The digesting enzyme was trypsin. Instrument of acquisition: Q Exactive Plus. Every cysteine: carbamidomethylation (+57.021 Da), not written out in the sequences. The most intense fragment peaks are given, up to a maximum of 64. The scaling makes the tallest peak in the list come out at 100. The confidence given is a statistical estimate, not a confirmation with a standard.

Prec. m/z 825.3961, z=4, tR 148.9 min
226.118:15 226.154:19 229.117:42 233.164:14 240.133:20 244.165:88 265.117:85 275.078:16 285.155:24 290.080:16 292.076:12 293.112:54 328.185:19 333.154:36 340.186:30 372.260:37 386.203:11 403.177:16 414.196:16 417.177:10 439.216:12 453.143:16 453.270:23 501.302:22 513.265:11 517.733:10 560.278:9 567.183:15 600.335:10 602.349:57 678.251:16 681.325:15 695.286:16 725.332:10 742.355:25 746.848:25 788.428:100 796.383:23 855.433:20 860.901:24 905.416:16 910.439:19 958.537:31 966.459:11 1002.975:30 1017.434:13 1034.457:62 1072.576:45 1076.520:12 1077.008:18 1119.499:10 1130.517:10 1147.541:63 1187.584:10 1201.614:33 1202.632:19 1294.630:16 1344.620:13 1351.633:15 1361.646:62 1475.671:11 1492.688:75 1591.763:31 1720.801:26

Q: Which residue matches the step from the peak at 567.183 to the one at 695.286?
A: The gap equals 128.103 and corresponds to lysine (K), which has a residue mass of 128.095.

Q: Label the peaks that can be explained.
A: 226.154: y2-H2O+, 229.117: internal-VE, 244.165: y2+, 265.117: a2+, 275.078: internal-CN, 285.155: internal-GQV, 290.080: internal-EC, 292.076: internal-MC, 293.112: b2+, 328.185: internal-VEV, 333.154: internal-FGQ, 340.186: internal-PLE, 372.260: y3+, 386.203: y6-NH3++, 403.177: internal-CNK, 414.196: internal-GQVE, 417.177: internal-WTE, 453.143: b3+, 453.270: internal-PLEL, 501.302: y4+, 517.733: b8++, 567.183: b4+, 600.335: internal-PLELF, 602.349: y5+, 678.251: b5-NH3+, 681.325: y11++, 695.286: b5+, 746.848: y12++, 788.428: y6+, 796.383: y13++, 860.901: y14++, 905.416: b7+, 910.439: y15++, 958.537: y8+, 1002.975: y17++, 1017.434: b8-NH3+, 1034.457: b8+, 1072.576: y9+, 1076.520: y18++, 1130.517: b9-NH3+, 1147.541: b9+, 1201.614: y10+, 1344.620: y11-NH3+, 1351.633: b11+, 1361.646: y11+, 1475.671: y12-NH3+, 1492.688: y12+, 1591.763: y13+, 1720.801: y14+

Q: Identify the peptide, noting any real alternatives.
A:
  YECNKPLELFGQVEVMCENGIWTEKPK | confident, 99%

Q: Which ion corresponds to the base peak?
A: Assignment for m/z 788.428: y6+, i.e. the last 6 residues (WTEKPK), charge 1+.